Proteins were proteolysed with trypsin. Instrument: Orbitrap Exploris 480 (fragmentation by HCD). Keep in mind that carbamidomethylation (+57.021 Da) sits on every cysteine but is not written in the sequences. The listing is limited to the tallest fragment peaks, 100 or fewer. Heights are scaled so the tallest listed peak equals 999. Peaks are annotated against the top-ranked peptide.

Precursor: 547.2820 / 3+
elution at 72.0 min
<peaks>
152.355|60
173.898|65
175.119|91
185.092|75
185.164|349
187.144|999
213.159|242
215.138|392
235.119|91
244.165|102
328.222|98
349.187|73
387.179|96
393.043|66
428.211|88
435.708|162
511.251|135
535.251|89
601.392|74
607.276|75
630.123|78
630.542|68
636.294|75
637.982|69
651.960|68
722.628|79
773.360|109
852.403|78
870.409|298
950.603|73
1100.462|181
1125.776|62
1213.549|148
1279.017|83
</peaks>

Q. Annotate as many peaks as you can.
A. a2 187.14 | b2 215.14 | internal LV-CO 185.16 | y7 870.41 | internal LV 213.16 | y9 1100.46 | y7^2 435.71 | y10 1213.55 | y6 773.36 | b3 328.22 | y6^2 387.18 | internal PH 235.12 | y4 535.25 | y7-H2O 852.40 | y5 636.29 | y10^2 607.28

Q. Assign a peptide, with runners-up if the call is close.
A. {"TLLVIDDPHTDWSK": "high"}